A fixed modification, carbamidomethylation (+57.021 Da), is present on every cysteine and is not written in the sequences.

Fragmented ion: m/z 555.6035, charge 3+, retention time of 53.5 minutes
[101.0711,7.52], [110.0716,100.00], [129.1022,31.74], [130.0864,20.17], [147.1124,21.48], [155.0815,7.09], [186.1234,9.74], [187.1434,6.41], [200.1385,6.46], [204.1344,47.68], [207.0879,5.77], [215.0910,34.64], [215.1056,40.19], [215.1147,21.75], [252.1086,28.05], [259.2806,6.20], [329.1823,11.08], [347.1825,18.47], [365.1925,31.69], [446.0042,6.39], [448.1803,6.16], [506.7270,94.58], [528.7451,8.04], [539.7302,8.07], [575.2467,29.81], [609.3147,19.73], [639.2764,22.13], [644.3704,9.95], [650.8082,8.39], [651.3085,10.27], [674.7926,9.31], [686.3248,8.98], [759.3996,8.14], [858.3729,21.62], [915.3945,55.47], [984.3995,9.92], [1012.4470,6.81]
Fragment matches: {"Q immonium": 101.07, "H immonium": 110.07, "y1-H2O": 129.10, "y1-NH3": 130.09, "y1": 147.11, "y2-H2O": 186.12, "y2": 204.13, "b2": 252.11, "b3-H2O": 347.18, "b3": 365.19, "y10(2+)": 528.75, "b9(2+)": 539.73, "b10(2+)": 575.25, "b5": 609.31, "b11(2+)": 639.28, "y7": 644.37, "y12(2+)": 650.81, "y12(2+)+i": 651.31, "b12(2+)": 674.79, "y8": 759.40}
Candidate sequences:
1. HNIPFHCDGAQAIGK	99%
PTMs: only the fixed ones; Calculated monoisotopic mass: 1663.7889 Da; Intensity explained: 56%; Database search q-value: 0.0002; Protein: cysteine desulfurase (NAMH_0812, B9L9A7); Position in protein: 170-184

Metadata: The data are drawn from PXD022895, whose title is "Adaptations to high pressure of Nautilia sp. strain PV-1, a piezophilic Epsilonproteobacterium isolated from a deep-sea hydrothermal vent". The sample is from Nautilia sp. PV-1. Proteolysis: trypsin. Instrument | Q Exactive HF.